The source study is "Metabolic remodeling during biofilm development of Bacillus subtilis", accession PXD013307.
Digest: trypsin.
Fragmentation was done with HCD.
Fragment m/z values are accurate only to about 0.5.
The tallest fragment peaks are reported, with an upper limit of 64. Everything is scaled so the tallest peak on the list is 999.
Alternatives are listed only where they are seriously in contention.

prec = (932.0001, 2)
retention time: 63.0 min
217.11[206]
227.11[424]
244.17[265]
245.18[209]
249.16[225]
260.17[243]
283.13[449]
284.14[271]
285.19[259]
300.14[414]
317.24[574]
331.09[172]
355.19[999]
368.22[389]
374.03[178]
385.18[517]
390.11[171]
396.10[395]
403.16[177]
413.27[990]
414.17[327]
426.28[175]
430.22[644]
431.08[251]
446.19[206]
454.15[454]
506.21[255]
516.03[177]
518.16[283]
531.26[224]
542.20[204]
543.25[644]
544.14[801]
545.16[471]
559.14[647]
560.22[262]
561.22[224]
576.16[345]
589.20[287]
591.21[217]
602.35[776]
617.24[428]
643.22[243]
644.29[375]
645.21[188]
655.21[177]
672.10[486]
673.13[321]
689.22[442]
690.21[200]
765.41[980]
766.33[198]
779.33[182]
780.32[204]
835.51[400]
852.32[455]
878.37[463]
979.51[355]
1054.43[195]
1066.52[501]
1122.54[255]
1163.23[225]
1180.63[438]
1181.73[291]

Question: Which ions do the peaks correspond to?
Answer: 260.17 -> y2 | 317.24 -> y3 | 446.19 -> y4 | 543.25 -> y5 | 644.29 -> y6 | 300.14 -> b3 | 413.27 -> b4 | 544.14 -> b5 | 643.22 -> b6 | 283.13 -> b3-NH3 | 396.10 -> b4-NH3 | 414.17 -> b4 13C | 645.21 -> y6 13C

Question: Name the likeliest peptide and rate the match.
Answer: (-17.03)-QMGLMVVNHLLTPEGIK
P(correct): 99%

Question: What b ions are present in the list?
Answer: b3, b4, b5 and b6.

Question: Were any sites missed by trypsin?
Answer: Count: 0.

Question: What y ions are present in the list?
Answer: y2, y3, y4, y5 and y6.